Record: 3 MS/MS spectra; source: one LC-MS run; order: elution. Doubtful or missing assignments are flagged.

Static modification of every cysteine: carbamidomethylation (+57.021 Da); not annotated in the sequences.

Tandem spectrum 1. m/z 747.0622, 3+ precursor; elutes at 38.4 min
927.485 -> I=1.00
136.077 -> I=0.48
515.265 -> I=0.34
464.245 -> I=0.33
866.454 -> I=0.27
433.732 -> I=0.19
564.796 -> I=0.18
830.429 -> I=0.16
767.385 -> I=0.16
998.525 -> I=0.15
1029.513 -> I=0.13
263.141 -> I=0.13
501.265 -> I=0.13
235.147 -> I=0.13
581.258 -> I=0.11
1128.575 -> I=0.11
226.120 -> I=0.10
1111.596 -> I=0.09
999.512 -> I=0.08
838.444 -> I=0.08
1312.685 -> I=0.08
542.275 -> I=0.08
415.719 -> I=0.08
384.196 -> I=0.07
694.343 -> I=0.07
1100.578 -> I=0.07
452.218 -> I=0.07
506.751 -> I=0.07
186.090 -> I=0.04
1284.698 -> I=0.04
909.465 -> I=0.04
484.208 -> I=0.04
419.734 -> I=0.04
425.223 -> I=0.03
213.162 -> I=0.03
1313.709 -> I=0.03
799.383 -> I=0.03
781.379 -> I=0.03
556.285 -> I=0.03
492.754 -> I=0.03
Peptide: not identified

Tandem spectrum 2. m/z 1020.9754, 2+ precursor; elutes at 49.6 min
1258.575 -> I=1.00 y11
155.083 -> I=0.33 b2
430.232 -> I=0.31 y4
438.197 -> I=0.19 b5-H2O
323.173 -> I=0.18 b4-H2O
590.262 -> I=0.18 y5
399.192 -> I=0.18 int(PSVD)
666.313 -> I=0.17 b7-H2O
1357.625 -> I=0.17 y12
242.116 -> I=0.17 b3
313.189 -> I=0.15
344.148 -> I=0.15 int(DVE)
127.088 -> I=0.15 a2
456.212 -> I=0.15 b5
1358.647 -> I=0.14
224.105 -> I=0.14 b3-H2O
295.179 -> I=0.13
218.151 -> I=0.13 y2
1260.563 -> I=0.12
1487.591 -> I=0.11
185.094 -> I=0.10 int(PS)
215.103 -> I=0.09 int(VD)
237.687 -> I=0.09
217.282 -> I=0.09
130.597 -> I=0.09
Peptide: GPSVDVEVPDVDLECPDAK
Confidence: 90%

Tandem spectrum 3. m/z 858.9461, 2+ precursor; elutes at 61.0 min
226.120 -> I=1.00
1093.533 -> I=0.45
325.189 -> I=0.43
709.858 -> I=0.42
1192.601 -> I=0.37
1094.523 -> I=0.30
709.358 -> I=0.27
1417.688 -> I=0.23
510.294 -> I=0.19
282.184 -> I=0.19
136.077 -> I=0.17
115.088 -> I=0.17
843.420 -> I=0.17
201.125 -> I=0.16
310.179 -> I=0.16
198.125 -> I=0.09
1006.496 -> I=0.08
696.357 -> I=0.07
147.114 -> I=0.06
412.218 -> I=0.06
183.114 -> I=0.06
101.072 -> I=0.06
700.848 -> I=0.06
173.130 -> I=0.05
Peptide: unassigned

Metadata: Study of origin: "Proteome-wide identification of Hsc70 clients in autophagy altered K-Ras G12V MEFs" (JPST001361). Source species: Mus musculus. Experimental condition: strain: mouse embryonic fibroblasts, K-Ras G12V; material: cells; extract: Hsc70 co-immunoprecipitation. Digestion was done with trypsin. What were the spectra measured on? Q Exactive.